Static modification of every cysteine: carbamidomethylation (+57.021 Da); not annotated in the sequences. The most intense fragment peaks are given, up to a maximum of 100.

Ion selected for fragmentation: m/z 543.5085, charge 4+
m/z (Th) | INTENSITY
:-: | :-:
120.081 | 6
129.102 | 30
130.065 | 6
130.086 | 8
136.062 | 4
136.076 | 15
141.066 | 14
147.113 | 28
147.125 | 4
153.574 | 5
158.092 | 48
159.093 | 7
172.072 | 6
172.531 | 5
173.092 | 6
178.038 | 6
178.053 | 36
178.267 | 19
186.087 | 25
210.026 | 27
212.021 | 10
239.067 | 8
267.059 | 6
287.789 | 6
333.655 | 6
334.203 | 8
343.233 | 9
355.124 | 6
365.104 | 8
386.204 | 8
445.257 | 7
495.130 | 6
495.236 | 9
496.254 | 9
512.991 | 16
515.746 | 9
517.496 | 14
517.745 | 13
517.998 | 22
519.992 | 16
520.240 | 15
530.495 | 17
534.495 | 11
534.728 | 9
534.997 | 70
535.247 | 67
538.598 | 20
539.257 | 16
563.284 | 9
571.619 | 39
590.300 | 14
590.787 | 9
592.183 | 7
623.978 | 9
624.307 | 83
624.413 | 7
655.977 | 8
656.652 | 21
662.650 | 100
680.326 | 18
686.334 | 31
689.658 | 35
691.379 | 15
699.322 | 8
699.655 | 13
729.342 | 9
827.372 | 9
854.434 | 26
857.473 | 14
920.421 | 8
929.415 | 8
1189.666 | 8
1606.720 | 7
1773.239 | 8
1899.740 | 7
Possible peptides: {"NADGTVRYDSTHYKETWK": 0.99}
Chemical formula: C95H139N27O32; Bonds covered: 12 of 17; Protein: Aldo-keto reductase family 1 member A1 (Akr1a1, Q9JII6); Observed mass: 2170.005 Da
Ions assigned: {"129.10": "y1-H2O", "130.09": "y1-NH3", "136.08": "immonium Y", "147.11": "y1", "158.09": "a2", "159.09": "immonium W", "186.09": "b2", "496.25": "y7²⁺", "538.60": "y12³⁺", "539.26": "precursor-NH3⁴⁺", "563.28": "y4", "571.62": "y13³⁺", "590.30": "y9²⁺", "624.31": "y15³⁺", "662.65": "y16³⁺", "686.33": "y17³⁺", "691.38": "y5", "729.34": "y11²⁺", "854.43": "y6"}

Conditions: The sample originates from Mus musculus. The sample: material: kidney; time: adult; extract: 80S ribosome (monosome) proteins. Enzyme: trypsin. Fragmentation was carried out by HCD, with Orbitrap Fusion Lumos as the instrument.